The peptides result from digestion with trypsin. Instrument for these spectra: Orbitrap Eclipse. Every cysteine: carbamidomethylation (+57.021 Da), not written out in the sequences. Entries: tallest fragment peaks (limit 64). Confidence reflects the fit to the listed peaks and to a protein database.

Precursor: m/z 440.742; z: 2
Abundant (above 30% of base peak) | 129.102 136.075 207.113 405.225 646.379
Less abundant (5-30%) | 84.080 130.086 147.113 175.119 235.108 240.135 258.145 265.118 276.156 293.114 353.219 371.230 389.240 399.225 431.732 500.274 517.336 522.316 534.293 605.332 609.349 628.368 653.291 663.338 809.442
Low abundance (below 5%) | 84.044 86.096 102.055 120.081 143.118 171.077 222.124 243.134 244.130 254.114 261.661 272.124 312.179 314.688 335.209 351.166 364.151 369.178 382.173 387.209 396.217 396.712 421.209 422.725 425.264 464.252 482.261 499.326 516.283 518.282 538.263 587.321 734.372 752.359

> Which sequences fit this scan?
AYEKLEK (prob. 99%)

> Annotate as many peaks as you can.
147.113 → y1
276.156 → y2
389.240 → y3
517.336 → y4
646.379 → y5
809.442 → y6
405.225 → y6 2+
235.108 → b2
364.151 → b3
605.332 → b5
734.372 → b6
129.102 → y1-H2O
130.086 → y1-NH3
258.145 → y2-H2O
371.230 → y3-H2O
499.326 → y4-H2O
628.368 → y5-H2O
314.688 → y5-H2O 2+
396.217 → y6-H2O 2+
396.712 → y6-NH3 2+
587.321 → b5-H2O
207.113 → a2
243.134 → internal LE
265.118 → internal YE-CO
293.114 → internal YE
421.209 → internal YEK
500.274 → internal EKLE
534.293 → internal YEKL
84.044 → imm(E-H2O)
84.080 → imm(K-NH3)
86.096 → imm(L/I)
102.055 → imm(E)
136.075 → imm(Y)

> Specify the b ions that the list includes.
b2, b3, b5 and b6.

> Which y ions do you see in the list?
y1, y2, y3, y4, y5 and y6.